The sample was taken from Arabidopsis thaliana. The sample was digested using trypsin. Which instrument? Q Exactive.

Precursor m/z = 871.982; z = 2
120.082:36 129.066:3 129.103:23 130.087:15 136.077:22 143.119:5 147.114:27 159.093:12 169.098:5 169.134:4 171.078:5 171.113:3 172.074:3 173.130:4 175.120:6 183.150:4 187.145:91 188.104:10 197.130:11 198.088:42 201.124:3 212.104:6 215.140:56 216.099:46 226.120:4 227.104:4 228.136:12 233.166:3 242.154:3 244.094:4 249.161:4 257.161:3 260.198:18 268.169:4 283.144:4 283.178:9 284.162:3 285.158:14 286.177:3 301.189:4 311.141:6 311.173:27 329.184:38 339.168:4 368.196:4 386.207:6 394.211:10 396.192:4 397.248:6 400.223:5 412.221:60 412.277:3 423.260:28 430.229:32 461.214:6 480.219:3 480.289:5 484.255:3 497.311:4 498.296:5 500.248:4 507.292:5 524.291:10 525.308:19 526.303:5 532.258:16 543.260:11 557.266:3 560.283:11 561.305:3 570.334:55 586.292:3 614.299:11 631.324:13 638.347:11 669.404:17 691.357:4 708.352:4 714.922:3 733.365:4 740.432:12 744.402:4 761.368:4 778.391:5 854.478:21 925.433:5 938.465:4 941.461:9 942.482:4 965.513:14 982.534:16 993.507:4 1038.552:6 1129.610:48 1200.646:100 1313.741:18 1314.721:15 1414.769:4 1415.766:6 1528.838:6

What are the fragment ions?
immonium F (120.082), y1-H2O (129.103), y1-NH3 (130.087), immonium Y (136.077), int. AV-CO (143.119), y1 (147.114), int. AV (171.113), a2 (187.145), int. NT-CO (188.104), b2-H2O (197.130), int. NT-H2O (198.088), b2 (215.140), int. NT (216.099), int. LN (228.136), y2 (260.198), int. TIA-H2O (268.169), int. FY-CO (283.144), int. NAV (285.158), int. TIA (286.177), a3 (301.189), int. FY (311.141), b3-H2O (311.173), b3 (329.184), int. NTIA (400.223), b4-H2O (412.221), y3 (423.260), b4 (430.229), int. AFQN (461.214), b5-H2O (525.308), y4 (570.334), y5 (669.404), y6 (740.432), b7-NH3 (744.402), y7 (854.478), y8-NH3 (965.513), y8 (982.534), y9 (1129.610), y10 (1200.646), y11 (1313.741), y12 (1414.769), y12+i (1415.766), y13 (1528.838)

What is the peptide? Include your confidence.
TLNTIAFQNAVFYLK
How sure: very likely
Competing matches: none

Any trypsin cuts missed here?
Missed sites: 0.